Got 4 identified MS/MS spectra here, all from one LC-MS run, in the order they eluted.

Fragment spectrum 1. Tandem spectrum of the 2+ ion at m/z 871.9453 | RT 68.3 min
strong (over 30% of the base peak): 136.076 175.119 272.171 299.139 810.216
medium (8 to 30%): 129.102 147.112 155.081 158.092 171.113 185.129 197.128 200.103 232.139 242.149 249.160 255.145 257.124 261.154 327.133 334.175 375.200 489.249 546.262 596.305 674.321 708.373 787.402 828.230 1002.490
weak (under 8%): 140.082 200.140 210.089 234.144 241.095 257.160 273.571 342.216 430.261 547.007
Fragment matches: [(147.11, "y1"), (261.15, "y3"), (375.20, "y5"), (546.26, "y8"), (674.32, "y10"), (787.40, "y11"), (1002.49, "y14"), (171.11, "b2"), (242.15, "b3"), (129.10, "y1-H2O"), (200.10, "GAA internal"), (257.12, "GAAG internal")]
Call: IGAAGAGSGVSGALGAGGGGGGGK (prob. 0.90)
Monoisotopic mass: 1741.8707 Da | Precursor mass error: +3.1 ppm | Explained intensity: 24% | Backbone bonds with an ion: 9 of 23

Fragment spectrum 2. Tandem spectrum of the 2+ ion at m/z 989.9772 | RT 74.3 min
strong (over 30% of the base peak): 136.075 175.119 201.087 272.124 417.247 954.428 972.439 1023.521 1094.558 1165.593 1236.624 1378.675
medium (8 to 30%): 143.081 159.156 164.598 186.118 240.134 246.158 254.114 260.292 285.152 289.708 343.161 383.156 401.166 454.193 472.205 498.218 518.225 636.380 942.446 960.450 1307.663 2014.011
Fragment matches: [(175.12, "y1"), (246.16, "y2"), (636.38, "y6"), (1023.52, "y11"), (1094.56, "y12"), (1165.59, "y13"), (1236.62, "y14"), (1307.66, "y15"), (201.09, "b2"), (272.12, "b3"), (401.17, "b4"), (472.21, "b5"), (254.11, "b3-H2O"), (383.16, "b4-H2O"), (454.19, "b5-H2O"), (143.08, "AA internal"), (343.16, "AAEA internal")]
Call: EAAEAEAAAAAGGESGPPPVAR (prob. 0.99)
Monoisotopic mass: 1977.9392 Da | Precursor mass error: +0.3 ppm | Explained intensity: 63% | Backbone bonds with an ion: 12 of 21

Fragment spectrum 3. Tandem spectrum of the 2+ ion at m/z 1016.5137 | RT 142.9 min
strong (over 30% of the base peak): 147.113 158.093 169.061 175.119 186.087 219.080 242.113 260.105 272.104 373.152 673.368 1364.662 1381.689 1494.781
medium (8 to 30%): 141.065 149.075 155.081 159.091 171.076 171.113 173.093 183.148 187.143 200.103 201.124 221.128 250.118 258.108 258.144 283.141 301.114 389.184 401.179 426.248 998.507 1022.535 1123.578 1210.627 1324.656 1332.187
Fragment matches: [(175.12, "y1"), (1022.54, "y8"), (1123.58, "y9"), (1210.63, "y10"), (1324.66, "y11"), (1381.69, "y12"), (1494.78, "y13"), (219.08, "b2"), (158.09, "y1-NH3"), (1364.66, "y12-NH3"), (272.10, "b3-H2O"), (373.15, "b4-H2O")]
Call: MSATFIGNSTAIQEMFKR (prob. 0.90)
Monoisotopic mass: 2030.9918 Da | Precursor mass error: +10.4 ppm | Explained intensity: 38% | Backbone bonds with an ion: 8 of 17

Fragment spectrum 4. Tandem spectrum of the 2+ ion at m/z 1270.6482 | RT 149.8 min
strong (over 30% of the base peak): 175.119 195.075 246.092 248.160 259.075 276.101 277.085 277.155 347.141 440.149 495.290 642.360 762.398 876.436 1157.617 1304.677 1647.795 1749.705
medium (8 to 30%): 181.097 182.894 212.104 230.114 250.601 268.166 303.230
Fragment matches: [(248.16, "y2"), (762.40, "y7"), (876.44, "y8"), (1157.62, "y11"), (1304.68, "y12"), (277.16, "b2"), (1647.80, "b15-NH3"), (347.14, "M(+15.99)QA internal"), (440.15, "YEM(+15.99) internal"), (495.29, "PAINV internal")]
Call: LYEM(+15.99)QANGSLLFPAINVNDSVTK (prob. 0.90)
Monoisotopic mass: 2539.2628 Da | Precursor mass error: +7.5 ppm | Explained intensity: 49% | Backbone bonds with an ion: 6 of 22

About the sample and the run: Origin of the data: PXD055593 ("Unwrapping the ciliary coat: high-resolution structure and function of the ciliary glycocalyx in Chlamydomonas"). Source organism: Chlamydomonas reinhardtii. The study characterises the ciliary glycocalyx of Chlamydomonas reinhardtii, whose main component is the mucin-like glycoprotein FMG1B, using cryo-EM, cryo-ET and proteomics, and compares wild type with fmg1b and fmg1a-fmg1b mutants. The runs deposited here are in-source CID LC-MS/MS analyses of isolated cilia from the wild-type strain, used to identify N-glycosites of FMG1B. Conditions of this sample: strain: M32; genotype: wild type; material: isolated cilia. Cleavage enzyme: trypsin. Precursors were fragmented using HCD; instrument: Q Exactive HF.